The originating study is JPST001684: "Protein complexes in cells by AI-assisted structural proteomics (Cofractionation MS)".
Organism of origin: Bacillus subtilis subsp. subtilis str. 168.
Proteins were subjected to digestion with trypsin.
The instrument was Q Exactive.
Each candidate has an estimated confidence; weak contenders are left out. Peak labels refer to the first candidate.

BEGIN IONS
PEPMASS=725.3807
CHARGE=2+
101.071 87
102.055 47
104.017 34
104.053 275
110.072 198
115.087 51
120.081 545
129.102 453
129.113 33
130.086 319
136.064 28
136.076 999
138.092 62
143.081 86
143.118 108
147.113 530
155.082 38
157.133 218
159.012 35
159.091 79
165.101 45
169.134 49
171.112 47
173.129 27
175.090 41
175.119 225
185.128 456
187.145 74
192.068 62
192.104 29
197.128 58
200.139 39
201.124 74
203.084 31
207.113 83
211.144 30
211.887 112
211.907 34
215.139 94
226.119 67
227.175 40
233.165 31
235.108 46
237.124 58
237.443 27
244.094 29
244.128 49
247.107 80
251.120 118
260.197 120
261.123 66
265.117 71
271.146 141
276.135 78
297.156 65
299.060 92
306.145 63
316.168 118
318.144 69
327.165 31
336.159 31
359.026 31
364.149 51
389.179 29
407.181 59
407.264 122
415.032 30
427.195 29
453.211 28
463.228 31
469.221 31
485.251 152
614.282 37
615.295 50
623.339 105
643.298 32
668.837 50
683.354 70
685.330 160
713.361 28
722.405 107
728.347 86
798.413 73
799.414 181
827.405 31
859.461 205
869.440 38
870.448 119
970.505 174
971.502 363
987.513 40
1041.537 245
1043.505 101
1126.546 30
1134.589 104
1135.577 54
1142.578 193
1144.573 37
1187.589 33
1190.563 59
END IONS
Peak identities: 147.113 = y1; 260.197 = y2; 407.264 = y3; 623.339 = y5; 722.405 = y6; 859.461 = y7; 987.513 = y8; 1134.589 = y9; 668.837 = y11(2+); 185.128 = b2; 316.168 = b3; 728.347 = b6; 1043.505 = b9; 1190.563 = b10; 129.102 = y1-18; 130.086 = y1-17; 970.505 = y8-17; 157.133 = a2; 364.149 = TDF internal; 453.211 = HVTD internal; 101.071 = imm. Q; 104.053 = imm. M; 110.072 = imm. H; 120.081 = imm. F
Best hit: LAMFQHVTDFLK
Confidence in the match: firm, 99%
Modifications: none | Theoretical neutral mass: 1448.7486 Da | Intensity explained: 42% | Bonds covered: 10 of 11 | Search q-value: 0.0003 | Protein: Replicative helicase loader DnaI (dnaI, P06567) | Protein positions: 142-153 | Observed mass: 1448.747 Da